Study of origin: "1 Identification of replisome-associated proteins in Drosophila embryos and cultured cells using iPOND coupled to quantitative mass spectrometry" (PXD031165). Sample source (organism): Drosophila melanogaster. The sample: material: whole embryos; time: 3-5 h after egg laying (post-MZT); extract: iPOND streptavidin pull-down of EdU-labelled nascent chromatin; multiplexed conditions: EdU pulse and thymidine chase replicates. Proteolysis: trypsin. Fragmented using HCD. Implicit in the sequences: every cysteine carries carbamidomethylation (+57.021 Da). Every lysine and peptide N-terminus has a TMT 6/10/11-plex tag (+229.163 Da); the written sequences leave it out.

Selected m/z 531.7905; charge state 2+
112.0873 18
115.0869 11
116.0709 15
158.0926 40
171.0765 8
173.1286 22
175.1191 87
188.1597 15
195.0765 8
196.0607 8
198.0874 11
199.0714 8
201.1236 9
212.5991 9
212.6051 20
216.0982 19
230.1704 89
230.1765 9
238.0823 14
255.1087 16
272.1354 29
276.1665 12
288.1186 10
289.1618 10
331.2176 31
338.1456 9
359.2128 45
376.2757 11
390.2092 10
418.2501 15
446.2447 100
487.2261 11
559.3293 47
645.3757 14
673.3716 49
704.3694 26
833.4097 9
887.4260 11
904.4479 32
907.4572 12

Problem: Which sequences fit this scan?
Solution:
1. ESLNTNR [very high, 98%]

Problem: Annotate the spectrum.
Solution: 175.1191 [y1], 289.1618 [y2], 390.2092 [y3], 704.3694 [y6], 359.2128 [b1], 446.2447 [b2], 559.3293 [b3], 673.3716 [b4], 158.0926 [y1-NH3], 272.1354 [y2-NH3], 487.2261 [y4-NH3], 331.2176 [a1], 418.2501 [a2], 645.3757 [a4], 173.1286 [SL-CO internal], 198.0874 [NT-H2O internal], 201.1236 [SL internal], 216.0982 [NT internal], 112.0873 [immonium R-NH3], 230.1704 [whole tag]

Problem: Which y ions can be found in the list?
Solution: y1, y2, y3 and y6.